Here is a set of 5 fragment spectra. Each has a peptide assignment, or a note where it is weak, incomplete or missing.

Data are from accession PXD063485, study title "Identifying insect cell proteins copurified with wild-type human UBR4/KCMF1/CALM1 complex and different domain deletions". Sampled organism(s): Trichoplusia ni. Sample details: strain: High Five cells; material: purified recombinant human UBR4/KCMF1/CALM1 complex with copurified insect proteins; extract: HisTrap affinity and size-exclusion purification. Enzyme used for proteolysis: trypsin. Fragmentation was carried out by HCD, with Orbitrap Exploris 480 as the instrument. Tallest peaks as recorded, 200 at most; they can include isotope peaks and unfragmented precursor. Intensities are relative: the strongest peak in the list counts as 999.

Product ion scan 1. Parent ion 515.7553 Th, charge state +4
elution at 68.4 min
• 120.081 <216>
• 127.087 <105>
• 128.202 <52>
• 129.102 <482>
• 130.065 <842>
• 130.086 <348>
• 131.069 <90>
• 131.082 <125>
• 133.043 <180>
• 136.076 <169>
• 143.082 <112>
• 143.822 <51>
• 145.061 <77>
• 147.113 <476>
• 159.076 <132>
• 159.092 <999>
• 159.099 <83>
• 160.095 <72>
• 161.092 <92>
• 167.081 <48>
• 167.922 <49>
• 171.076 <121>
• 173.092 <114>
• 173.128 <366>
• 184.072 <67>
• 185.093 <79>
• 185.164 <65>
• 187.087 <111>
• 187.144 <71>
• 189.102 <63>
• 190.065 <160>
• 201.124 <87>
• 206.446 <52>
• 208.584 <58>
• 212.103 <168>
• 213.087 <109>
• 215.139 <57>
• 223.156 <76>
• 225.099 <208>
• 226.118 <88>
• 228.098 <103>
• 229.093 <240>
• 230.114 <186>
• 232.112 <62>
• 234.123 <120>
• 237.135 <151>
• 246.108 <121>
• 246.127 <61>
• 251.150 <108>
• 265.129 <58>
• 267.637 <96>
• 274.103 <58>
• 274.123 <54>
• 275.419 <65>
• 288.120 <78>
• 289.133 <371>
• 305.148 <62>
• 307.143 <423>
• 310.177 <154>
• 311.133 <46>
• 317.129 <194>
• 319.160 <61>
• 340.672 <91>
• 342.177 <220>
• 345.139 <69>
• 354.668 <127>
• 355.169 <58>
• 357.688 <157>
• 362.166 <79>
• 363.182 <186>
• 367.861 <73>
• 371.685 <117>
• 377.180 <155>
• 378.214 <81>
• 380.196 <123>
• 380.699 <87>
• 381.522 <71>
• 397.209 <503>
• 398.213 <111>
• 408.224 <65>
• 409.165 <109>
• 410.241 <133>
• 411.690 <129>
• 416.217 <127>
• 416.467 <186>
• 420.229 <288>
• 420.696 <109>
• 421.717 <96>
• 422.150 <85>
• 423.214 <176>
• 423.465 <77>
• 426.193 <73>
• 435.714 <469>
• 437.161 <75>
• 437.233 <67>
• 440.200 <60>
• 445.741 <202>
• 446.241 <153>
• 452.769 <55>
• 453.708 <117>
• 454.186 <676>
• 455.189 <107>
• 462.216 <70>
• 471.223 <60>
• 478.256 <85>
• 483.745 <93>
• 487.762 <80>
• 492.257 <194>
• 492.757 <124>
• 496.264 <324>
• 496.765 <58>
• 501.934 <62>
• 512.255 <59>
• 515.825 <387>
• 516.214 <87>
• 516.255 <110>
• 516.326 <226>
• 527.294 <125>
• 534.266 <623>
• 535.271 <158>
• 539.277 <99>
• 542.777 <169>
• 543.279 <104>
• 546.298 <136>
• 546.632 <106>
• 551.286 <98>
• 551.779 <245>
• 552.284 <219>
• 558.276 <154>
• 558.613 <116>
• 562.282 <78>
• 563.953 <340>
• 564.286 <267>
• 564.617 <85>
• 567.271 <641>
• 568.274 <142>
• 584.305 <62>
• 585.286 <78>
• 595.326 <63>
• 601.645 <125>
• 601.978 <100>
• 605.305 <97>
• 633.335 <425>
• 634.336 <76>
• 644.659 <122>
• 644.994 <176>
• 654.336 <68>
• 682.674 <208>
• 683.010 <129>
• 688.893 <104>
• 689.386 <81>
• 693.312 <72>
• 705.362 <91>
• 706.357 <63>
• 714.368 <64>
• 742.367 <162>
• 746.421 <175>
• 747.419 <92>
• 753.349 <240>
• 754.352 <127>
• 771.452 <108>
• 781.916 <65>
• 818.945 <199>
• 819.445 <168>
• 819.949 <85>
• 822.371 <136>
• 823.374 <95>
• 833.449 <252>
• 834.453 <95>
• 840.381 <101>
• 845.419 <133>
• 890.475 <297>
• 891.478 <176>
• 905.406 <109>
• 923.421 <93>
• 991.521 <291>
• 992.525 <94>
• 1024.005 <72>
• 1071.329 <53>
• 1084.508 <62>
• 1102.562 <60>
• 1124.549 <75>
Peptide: [+57.0215]-C[+57.0215]VHIWSTQTGSLVHSYK 0.70
Peak identities: {"159.09": "W immonium", "454.19": "b3", "567.27": "b4", "534.27": "y4", "397.21": "y3", "129.10": "y1-H2O", "147.11": "y1", "633.34": "y5", "289.13": "a2", "173.13": "int(SL-CO)", "130.09": "y1-NH3", "496.26": "y9^2+", "890.48": "y8", "991.52": "y9", "833.45": "y7", "551.78": "y10-NH3^2+", "753.35": "b5", "552.28": "y10-NH3^2+ M+1", "225.10": "int(HS)", "445.74": "y8^2+", "317.13": "b2", "230.11": "int(TQ)", "133.04": "C(cam) immonium", "891.48": "y8 M+1", "746.42": "y6", "136.08": "Y immonium", "212.10": "int(TQ-H2O)", "190.07": "a1", "535.27": "y4 M+1", "377.18": "b5^2+", "310.18": "y2", "446.24": "y8^2+ M+1", "237.14": "int(VH)", "568.27": "b4 M+1", "822.37": "b6-H2O", "159.08": "int(TG)", "411.69": "b6-H2O^2+", "754.35": "b5 M+1", "131.08": "int(TG-CO)", "246.11": "int(TGS)", "398.21": "y3 M+1", "516.26": "y4-H2O", "420.70": "b6^2+", "251.15": "int(HI)", "455.19": "b3 M+1", "228.10": "int(TGS-H2O)", "840.38": "b6", "539.28": "a4", "551.29": "y10-H2O^2+", "267.64": "y4^2+", "834.45": "y7 M+1", "823.37": "b6-H2O M+1", "992.53": "y9 M+1", "923.42": "b7-H2O", "747.42": "y6 M+1", "201.12": "int(SL)", "145.06": "int(GS)", "634.34": "y5 M+1", "223.16": "int(HI-CO)", "426.19": "a3", "160.10": "W immonium M+1", "462.22": "b7-H2O^2+", "654.34": "y12^2+", "437.23": "int(HIW)", "408.22": "y7-H2O^2+", "471.22": "b7^2+", "1102.56": "y10-NH3", "496.77": "y9^2+ M+1"}

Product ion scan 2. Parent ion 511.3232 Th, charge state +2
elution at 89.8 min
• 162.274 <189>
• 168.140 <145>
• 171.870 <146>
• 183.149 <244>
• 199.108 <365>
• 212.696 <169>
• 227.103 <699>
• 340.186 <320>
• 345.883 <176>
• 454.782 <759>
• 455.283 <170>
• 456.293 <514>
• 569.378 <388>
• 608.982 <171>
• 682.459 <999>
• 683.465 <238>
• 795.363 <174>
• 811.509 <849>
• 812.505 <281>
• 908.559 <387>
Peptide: LPEIIPRIA 0.99
Taxon: Trichoplusia ni
Peak identities: {"682.46": "y6", "811.51": "y7", "454.78": "y8^2+", "227.10": "int(PE)", "456.29": "y4", "569.38": "y5", "908.56": "y8", "199.11": "int(PE-CO)", "340.19": "b3", "183.15": "a2", "683.47": "y6 M+1", "455.28": "y8^2+ M+1"}

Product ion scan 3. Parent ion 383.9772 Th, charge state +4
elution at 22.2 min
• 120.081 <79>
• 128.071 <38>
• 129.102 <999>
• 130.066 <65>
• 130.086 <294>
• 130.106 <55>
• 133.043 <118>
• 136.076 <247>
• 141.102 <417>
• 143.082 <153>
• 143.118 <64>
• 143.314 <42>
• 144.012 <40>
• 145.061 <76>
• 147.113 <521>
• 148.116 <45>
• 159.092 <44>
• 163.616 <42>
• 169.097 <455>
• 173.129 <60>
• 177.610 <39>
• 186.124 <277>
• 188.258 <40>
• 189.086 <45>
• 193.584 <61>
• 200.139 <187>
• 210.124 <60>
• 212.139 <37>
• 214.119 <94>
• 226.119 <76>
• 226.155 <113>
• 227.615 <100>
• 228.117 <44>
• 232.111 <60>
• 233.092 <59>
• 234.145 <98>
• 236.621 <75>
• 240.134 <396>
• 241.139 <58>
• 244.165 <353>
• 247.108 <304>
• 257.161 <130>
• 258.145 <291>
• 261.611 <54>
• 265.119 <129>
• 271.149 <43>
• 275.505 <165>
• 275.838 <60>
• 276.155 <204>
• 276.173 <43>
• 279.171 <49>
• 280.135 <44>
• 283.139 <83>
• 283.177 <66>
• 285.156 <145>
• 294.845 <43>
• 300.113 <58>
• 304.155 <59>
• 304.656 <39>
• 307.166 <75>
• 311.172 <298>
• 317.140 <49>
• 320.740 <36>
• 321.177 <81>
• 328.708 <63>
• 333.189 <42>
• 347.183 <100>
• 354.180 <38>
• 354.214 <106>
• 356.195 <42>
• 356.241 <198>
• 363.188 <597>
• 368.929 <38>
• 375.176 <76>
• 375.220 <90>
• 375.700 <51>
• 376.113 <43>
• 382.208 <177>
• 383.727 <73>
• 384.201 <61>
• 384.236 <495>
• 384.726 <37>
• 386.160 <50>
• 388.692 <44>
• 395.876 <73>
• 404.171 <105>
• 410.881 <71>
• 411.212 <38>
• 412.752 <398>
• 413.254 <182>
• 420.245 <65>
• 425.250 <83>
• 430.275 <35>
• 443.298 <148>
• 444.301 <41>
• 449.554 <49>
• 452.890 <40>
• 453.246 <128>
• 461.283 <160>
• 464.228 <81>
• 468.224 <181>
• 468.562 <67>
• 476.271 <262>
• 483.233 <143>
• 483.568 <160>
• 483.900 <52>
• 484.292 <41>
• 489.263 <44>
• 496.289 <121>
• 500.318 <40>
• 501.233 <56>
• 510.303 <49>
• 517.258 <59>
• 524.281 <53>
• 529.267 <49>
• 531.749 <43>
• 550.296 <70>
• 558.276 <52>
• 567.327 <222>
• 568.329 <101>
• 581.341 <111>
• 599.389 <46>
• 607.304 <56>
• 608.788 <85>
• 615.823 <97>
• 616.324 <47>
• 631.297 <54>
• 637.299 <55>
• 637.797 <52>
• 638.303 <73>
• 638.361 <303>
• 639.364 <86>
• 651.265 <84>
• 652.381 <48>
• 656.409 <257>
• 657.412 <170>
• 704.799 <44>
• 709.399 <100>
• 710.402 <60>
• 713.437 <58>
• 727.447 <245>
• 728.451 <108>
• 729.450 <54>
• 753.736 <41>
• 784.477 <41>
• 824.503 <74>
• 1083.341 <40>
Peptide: [+57.0215]-AAAKPAAAPAGGVAKPK 0.45 / AAAK[+57.0215]PAAAPAGGVAKPK 0.30
The site of the modification is ambiguous.
Peak identities, assuming the first: {"129.10": "y1-H2O", "147.11": "y1", "412.75": "y9^2+", "240.13": "b5-NH3^2+", "244.17": "y2", "638.36": "b7", "311.17": "b7-NH3^2+", "130.09": "y1-NH3", "656.41": "y7", "727.45": "y8", "567.33": "b6", "413.25": "y9^2+ M+1", "382.21": "b4-NH3", "657.41": "y7 M+1", "275.51": "y9^3+", "443.30": "y4", "285.16": "int(AGGV)", "453.25": "int(PAGGVA)", "496.29": "b5", "226.16": "y2-H2O", "728.45": "y8 M+1", "568.33": "b6 M+1", "709.40": "b8", "214.12": "int(AAA)", "639.36": "b7 M+1", "283.14": "int(PAGG)", "226.12": "int(PAG)", "824.50": "y9", "550.30": "b6-NH3", "328.71": "y7^2+", "275.84": "y9^3+ M+1", "710.40": "b8 M+1", "130.11": "y1-H2O M+1", "729.45": "y8 M+2", "599.39": "y6", "148.12": "y1 M+1", "276.17": "y9^3+ M+2", "444.30": "y4 M+1"}

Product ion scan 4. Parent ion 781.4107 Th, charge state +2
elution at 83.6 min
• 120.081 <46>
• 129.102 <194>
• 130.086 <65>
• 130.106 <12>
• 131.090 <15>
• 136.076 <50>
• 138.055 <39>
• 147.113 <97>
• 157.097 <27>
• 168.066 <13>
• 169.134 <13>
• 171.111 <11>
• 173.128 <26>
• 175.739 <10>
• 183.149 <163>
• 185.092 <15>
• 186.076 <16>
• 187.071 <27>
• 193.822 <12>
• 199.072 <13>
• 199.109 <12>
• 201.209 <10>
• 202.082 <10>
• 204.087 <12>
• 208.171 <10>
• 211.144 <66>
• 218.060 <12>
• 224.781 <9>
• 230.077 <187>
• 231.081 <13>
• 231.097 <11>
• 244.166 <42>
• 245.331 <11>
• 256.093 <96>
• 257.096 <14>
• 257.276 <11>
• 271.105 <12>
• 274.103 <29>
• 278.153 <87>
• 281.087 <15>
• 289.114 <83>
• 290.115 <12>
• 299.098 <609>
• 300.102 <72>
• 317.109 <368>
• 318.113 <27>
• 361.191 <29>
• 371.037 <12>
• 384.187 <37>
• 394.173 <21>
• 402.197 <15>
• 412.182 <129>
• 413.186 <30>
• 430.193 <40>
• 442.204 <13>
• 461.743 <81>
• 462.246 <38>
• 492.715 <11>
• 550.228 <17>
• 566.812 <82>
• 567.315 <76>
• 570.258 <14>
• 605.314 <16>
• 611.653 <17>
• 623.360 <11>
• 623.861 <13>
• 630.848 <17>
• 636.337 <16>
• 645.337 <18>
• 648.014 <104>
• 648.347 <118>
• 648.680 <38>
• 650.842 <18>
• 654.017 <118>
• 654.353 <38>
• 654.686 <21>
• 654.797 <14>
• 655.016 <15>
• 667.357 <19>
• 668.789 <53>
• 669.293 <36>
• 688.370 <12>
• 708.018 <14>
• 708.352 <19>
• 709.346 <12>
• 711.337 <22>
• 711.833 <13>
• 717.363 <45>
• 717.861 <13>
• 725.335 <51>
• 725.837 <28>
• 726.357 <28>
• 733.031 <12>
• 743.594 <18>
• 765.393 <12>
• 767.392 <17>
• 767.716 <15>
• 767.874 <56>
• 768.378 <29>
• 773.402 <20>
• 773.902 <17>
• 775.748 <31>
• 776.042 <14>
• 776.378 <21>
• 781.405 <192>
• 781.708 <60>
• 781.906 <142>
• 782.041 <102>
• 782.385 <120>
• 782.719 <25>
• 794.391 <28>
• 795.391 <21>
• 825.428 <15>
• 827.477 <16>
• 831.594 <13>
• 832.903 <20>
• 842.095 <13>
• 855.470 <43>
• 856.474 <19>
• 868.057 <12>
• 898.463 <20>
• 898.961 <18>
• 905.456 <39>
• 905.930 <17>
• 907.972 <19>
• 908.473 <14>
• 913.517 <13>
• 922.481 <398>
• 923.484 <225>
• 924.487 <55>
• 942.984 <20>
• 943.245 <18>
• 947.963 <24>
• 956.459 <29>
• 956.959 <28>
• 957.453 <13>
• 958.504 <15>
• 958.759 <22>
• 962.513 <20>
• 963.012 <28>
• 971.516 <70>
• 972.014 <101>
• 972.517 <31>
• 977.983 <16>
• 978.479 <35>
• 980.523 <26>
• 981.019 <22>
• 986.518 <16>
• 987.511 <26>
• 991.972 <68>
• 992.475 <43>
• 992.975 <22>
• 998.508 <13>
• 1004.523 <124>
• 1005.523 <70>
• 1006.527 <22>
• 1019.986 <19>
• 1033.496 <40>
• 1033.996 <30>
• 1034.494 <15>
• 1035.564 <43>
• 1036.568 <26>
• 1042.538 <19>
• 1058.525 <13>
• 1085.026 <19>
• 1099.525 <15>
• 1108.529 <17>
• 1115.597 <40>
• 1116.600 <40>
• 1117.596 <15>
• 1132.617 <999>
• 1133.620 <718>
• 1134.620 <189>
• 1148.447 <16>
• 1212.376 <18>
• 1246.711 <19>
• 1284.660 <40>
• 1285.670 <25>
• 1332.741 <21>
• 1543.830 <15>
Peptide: [+43.0058]-GESIPIPVRYEMK 0.85
Taxon: Trichoplusia ni
Peak identities: {"1132.62": "y9", "1133.62": "y9 M+1", "299.10": "b3-H2O", "922.48": "y7", "317.11": "b3", "923.48": "y7 M+1", "129.10": "y1-H2O", "781.41": "prec^2+", "1134.62": "y9 M+2", "230.08": "b2", "183.15": "int(IP-CO)", "781.91": "prec^2+ M+1", "412.18": "b4-H2O", "147.11": "y1", "278.15": "y2", "289.11": "a3", "566.81": "y9^2+", "461.74": "y7^2+", "567.32": "y9^2+ M+1", "300.10": "b3-H2O M+1", "211.14": "int(IP)", "130.09": "y1-NH3", "924.49": "y7 M+2", "136.08": "Y immonium", "1035.56": "y8", "1284.66": "b11", "430.19": "b4", "1115.60": "y9-NH3", "1116.60": "y9-NH3 M+1", "905.46": "y7-NH3", "462.25": "y7^2+ M+1", "413.19": "b4-H2O M+1", "726.36": "y5", "318.11": "b3 M+1", "1036.57": "y8 M+1", "1285.67": "b11 M+1", "776.38": "int(PVRYEM)", "1332.74": "y11", "708.35": "b12^2+", "645.34": "int(PVRYE)", "131.09": "y1-NH3 M+1", "402.20": "a4", "825.43": "y6", "1117.60": "y9-NH3 M+2", "570.26": "y4", "231.08": "b2 M+1", "623.86": "y10^2+ M+1", "130.11": "y1-H2O M+1", "290.12": "a3 M+1", "623.36": "y10^2+", "202.08": "a2"}

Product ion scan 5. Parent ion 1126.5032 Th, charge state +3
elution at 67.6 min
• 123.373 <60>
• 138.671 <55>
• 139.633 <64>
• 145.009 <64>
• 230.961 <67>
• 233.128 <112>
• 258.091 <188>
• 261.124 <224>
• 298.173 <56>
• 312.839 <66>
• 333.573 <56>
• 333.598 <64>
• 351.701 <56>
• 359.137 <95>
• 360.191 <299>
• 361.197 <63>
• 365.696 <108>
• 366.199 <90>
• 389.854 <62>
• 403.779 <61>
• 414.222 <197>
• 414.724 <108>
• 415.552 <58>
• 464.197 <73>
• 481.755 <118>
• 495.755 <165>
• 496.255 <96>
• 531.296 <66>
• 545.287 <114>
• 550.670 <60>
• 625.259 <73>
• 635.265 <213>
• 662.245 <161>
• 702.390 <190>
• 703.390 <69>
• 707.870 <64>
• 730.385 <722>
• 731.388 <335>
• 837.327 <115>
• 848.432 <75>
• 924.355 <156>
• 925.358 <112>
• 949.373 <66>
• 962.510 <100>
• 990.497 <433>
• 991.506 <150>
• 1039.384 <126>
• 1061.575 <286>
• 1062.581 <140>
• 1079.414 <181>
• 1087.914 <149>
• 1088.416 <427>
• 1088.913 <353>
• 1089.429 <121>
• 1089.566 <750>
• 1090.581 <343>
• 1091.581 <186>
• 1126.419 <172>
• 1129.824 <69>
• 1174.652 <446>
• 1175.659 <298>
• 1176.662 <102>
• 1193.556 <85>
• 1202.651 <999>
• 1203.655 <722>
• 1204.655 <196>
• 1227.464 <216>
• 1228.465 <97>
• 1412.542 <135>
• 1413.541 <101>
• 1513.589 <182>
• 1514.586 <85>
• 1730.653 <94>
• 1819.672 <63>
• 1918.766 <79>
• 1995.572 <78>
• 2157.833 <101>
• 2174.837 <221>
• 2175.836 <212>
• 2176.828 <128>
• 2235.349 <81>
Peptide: GRGSASTLPYVIPC[+57.0215]TSTDTGQTSDSSDGNSDDK isolated at M+1 0.90
Taxon: Trichoplusia ni
Peak identities: {"1202.65": "b12", "1089.57": "b11", "1203.66": "b12 M+1", "730.39": "b8", "1174.65": "a12", "990.50": "b10", "1088.42": "y21^2+ M+1", "1088.91": "y21^2+ M+2", "731.39": "b8 M+1", "360.19": "int(PYV)", "1175.66": "a12 M+1", "1061.58": "a11", "261.12": "int(PY)", "2174.84": "y21", "1227.46": "y12", "635.27": "y6", "2175.84": "y21 M+1", "414.22": "b9^2+", "1204.66": "b12 M+2", "702.39": "a8", "258.09": "int(PC[+57.0215])", "1513.59": "y15", "1079.41": "y21-NH3^2+", "495.76": "b10^2+", "662.25": "int(PC[+57.0215]TSTD)", "924.36": "y9", "991.51": "b10 M+1", "1087.91": "y21^2+", "1062.58": "a11 M+1", "1412.54": "y14", "2176.83": "y21 M+2", "1039.38": "y10", "837.33": "y8", "545.29": "b11^2+", "233.13": "int(PY-CO)", "925.36": "y9 M+1", "365.70": "b8^2+", "414.72": "b9^2+ M+1", "1176.66": "a12 M+2", "1413.54": "y14 M+1", "2157.83": "y21-NH3", "962.51": "a10", "1228.47": "y12 M+1", "496.26": "b10^2+ M+1", "359.14": "int(PC[+57.0215]T)", "366.20": "b8^2+ M+1", "1514.59": "y15 M+1", "464.20": "y4", "703.39": "a8 M+1", "361.20": "int(PYV) M+1"}